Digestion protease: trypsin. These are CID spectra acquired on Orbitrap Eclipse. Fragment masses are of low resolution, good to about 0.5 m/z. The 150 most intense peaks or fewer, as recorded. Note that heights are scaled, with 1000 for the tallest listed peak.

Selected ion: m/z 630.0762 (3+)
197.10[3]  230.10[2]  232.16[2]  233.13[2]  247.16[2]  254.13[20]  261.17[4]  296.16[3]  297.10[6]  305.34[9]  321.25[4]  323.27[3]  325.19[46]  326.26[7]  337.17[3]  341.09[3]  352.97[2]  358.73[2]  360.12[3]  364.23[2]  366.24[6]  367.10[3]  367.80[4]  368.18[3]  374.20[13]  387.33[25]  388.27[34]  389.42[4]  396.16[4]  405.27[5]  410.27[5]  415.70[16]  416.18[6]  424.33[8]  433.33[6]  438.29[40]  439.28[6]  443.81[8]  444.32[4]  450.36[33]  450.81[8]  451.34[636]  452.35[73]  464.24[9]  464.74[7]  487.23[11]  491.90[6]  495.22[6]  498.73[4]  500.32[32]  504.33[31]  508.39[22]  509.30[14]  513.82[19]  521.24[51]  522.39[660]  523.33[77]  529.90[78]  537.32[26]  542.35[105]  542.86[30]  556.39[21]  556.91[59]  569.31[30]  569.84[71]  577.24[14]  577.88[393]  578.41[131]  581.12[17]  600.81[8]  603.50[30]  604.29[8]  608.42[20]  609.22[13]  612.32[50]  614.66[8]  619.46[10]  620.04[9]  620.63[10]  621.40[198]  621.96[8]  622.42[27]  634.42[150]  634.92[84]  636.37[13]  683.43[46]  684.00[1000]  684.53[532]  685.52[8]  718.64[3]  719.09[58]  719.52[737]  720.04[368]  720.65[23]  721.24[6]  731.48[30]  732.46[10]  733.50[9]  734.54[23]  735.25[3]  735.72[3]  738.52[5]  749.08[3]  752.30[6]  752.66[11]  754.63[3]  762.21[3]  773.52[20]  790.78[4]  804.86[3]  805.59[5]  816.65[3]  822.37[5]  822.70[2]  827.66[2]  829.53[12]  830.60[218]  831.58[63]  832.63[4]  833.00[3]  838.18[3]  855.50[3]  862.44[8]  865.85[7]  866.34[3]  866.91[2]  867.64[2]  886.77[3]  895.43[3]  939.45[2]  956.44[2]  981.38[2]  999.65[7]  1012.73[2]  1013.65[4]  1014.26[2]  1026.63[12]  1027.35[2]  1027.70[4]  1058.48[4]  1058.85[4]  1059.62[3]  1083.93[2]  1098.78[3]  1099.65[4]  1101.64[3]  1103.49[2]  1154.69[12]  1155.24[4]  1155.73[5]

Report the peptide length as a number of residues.
A total of 13 residues.

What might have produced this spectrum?
(tmtpro)-DVLVVPVGALVAK(tmtpro), probability 0.99

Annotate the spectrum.
y1 = 451.34 | y2 = 522.39 | y3 = 621.40 | y4 = 734.54 | y8++ = 529.90 | b4 = 731.48 | b5 = 830.60 | b8++ = 542.35 | b9++ = 577.88 | b10++ = 634.42 | b11++ = 684.00 | b12++ = 719.52 | y2-H2O = 504.33 | y3-H2O = 603.50 | y1 M+1 = 452.35 | y2 M+1 = 523.33 | b4 M+1 = 732.46 | b5 M+1 = 831.58

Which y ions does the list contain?
y1, y2, y3, y4 and y8.